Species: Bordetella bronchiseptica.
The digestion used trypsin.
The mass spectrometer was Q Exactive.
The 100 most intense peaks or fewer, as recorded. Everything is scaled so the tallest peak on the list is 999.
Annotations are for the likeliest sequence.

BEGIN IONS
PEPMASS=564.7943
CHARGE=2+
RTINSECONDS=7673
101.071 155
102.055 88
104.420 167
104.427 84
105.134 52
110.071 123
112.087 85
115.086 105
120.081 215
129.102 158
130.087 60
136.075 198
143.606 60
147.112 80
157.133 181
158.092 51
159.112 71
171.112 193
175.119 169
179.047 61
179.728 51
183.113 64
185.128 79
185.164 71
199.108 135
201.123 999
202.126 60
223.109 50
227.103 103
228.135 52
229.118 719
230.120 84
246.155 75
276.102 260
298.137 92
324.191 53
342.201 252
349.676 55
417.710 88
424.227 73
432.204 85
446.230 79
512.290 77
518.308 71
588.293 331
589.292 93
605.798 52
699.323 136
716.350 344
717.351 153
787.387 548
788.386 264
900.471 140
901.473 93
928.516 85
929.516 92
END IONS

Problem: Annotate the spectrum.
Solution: {"179.047": "y(1)", "276.102": "y(2)", "432.204": "y(3)", "588.293": "y(5)", "716.350": "y(6)", "787.387": "y(7)", "900.471": "y(8)", "229.118": "b(2)", "342.201": "b(3)", "699.323": "y(6)-17", "324.191": "b(3)-18", "201.123": "a(2)", "157.133": "internal LA-28", "185.128": "internal LA", "101.071": "Imm-Q", "112.087": "Imm-R-17", "202.126": "a(2) isotope", "230.120": "b(2) isotope", "589.292": "y(5) isotope", "717.351": "y(6) isotope", "788.386": "y(7) isotope", "901.473": "y(8) isotope"}

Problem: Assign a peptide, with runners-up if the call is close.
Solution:
1. DLLAQGVRPC(cam) | 0.99

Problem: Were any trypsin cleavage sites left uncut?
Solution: None present.

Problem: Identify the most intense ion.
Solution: The peak at m/z 201.123 is assigned to a(2), which represents the first 2 residues (DL), charge 1+, minus CO.

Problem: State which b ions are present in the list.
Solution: b2 and b3.